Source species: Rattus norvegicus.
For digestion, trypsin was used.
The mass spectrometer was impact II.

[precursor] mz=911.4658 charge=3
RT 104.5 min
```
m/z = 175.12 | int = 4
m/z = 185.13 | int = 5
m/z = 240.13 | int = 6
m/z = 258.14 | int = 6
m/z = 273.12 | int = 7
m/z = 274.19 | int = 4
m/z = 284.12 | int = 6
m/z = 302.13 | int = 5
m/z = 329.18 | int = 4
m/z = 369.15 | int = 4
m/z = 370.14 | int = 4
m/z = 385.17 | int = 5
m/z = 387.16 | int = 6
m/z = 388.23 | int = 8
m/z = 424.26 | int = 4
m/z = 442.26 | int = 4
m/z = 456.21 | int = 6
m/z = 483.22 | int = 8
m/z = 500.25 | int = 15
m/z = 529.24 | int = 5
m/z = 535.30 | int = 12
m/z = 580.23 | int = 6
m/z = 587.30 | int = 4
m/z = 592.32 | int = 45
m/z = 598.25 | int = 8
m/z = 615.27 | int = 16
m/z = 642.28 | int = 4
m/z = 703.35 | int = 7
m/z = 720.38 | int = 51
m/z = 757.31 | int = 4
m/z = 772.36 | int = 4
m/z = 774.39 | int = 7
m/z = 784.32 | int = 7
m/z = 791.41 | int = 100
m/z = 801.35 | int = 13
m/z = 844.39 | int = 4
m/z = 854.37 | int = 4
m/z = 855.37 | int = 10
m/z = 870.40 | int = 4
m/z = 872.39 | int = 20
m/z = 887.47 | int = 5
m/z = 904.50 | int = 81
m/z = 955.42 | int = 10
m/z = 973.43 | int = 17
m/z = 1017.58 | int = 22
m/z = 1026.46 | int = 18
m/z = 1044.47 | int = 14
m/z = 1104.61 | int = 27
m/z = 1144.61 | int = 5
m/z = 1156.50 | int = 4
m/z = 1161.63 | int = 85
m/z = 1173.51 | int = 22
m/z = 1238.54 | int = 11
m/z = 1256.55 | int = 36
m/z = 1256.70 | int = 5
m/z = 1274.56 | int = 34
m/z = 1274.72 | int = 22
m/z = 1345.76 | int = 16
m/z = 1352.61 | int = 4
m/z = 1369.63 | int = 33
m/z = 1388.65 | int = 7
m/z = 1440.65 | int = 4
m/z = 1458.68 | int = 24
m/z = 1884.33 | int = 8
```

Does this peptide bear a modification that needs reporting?
Nope.

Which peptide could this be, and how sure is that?
NGTNLDWATAETLALGSLLAQGFNVR
Conf.: confident

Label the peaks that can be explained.
175.12 is y1, 274.19 is y2, 388.23 is y3, 535.30 is y4, 592.32 is y5, 720.38 is y6, 791.41 is y7, 904.50 is y8, 1017.58 is y9, 1104.61 is y10, 1161.63 is y11, 1274.72 is y12, 1345.76 is y13, 273.12 is b3, 387.16 is b4, 500.25 is b5, 615.27 is b6, 801.35 is b7, 872.39 is b8, 973.43 is b9, 1044.47 is b10, 1173.51 is b11, 1274.56 is b12, 1458.68 is b14, 703.35 is y6-NH3, 774.39 is y7-NH3, 887.47 is y8-NH3, 1144.61 is y11-NH3, 1256.70 is y12-H2O, 369.15 is b4-H2O, 370.14 is b4-NH3, 483.22 is b5-NH3, 784.32 is b7-NH3, 854.37 is b8-H2O, 855.37 is b8-NH3, 955.42 is b9-H2O, 1026.46 is b10-H2O, 1256.55 is b12-H2O, 1369.63 is b13-H2O, 844.39 is a8, 185.13 is int(LA), 240.13 is int(LGS-H2O), 258.14 is int(LGS), 284.12 is int(TAE-H2O), 302.13 is int(TAE), 329.18 is int(TNL), 529.24 is int(NLDW)

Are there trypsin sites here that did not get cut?
The peptide contains none.

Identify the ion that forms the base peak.
m/z 791.41 is identified as y7, representing the last 7 residues (AQGFNVR), charge 1+.

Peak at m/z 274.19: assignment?
m/z: 274.19 | Ion: y2 | Description: the last 2 residues (VR), charge 1+

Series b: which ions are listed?
b3, b4, b5, b6, b7, b8, b9, b10, b11, b12 and b14.